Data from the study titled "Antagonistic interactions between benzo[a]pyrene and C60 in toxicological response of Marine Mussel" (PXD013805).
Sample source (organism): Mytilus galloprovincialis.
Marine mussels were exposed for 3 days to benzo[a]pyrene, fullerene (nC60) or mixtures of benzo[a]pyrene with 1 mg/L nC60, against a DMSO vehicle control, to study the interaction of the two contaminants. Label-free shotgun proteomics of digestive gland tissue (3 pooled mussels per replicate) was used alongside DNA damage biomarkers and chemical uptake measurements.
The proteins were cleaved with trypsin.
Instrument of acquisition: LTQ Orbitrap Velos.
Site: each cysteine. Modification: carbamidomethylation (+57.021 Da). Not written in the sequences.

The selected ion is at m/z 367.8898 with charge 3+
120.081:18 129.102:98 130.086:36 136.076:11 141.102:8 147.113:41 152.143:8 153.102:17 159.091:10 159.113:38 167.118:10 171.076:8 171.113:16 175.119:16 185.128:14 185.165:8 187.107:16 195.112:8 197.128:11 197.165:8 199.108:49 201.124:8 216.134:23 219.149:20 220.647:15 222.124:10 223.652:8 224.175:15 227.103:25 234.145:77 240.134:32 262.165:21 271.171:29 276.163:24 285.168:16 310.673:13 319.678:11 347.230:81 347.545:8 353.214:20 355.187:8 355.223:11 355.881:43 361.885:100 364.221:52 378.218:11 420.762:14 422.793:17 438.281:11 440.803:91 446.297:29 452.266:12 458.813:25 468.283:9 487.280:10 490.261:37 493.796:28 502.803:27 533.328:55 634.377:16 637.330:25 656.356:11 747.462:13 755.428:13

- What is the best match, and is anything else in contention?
  PEKLTSVLSK 99%

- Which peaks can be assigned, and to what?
  y1-H2O (129.102), y1-NH3 (130.086), y1 (147.113), internal SV-CO (159.113), internal SV (187.107), a2 (199.108), internal LS (201.124), y2-H2O (216.134), y4^2+ (223.652), b2 (227.103), y2 (234.145), b5-H2O^2+ (276.163), b5^2+ (285.168), b6-H2O^2+ (319.678), y3 (347.230), precursor-H2O^3+ (361.885), b7^2+ (378.218), y8^2+ (438.281), y4 (446.297), b4 (468.283), y9-H2O^2+ (493.796), y9^2+ (502.803), y5 (533.328), y6 (634.377), b6 (656.356), y7 (747.462), b7 (755.428)

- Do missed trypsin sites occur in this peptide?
  missed=1; after K3.